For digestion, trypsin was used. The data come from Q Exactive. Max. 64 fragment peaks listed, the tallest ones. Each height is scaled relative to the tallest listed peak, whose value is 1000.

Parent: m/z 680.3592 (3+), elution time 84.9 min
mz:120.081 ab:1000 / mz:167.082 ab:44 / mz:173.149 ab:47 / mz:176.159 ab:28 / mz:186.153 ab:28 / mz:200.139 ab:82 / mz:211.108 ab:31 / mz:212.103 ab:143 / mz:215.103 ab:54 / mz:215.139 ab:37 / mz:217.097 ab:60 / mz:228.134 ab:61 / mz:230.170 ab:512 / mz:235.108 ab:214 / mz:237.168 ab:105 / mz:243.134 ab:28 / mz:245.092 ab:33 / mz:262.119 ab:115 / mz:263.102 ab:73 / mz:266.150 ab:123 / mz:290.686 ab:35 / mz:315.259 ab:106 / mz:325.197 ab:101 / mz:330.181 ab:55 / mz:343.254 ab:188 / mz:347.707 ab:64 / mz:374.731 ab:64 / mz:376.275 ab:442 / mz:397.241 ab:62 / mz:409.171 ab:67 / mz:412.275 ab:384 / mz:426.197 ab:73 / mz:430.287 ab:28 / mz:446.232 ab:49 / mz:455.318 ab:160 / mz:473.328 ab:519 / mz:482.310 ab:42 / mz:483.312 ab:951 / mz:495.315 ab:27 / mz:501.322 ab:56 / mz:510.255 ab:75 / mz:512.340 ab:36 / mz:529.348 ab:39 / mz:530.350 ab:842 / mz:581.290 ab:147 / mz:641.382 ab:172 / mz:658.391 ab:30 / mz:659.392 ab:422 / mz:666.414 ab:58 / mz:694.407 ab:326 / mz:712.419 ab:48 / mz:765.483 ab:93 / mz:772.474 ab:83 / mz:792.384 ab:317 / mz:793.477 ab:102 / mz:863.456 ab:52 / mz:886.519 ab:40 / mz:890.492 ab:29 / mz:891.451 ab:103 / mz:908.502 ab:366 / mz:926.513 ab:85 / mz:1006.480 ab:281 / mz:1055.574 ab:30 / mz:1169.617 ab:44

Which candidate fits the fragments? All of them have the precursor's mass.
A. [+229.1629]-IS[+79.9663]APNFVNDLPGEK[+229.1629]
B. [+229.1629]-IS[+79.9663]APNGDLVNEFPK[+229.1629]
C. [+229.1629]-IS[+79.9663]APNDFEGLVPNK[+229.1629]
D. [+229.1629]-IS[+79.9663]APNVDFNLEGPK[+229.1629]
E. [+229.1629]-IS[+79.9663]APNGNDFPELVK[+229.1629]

It is D, [+229.1629]-IS[+79.9663]APNVDFNLEGPK[+229.1629]. b and y ions matched in the spectrum: 7 for A, 7 for B, 5 for C, 13 for D and 5 for E.

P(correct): 0.99
Assigned peaks:
ion	m/z
immonium F	120.081
internal-NL-CO	200.139
internal-PN	212.103
internal-VD	215.103
internal-LE-CO	215.139
internal-NL	228.134
cleaved tag	230.170
internal-DF-CO	235.108
y2++	237.168
internal-LE	243.134
internal-FN	262.119
internal-DF	263.102
a1	315.259
b1	343.254
y1	376.275
b2-H3PO4	412.275
internal-PNVD	426.197
y2-H2O	455.318
y2	473.328
b3-H3PO4	483.312
b2	510.255
y3-H2O	512.340
y3	530.350
b3	581.290
y4-H2O	641.382
y4	659.392
b5-H3PO4	694.407
y5	772.474
b5	792.384
b6-H3PO4	793.477
a6	863.456
y6	886.519
b6	891.451
b7-H3PO4	908.502
b7	1006.480
b8-H3PO4	1055.574
b9-H3PO4	1169.617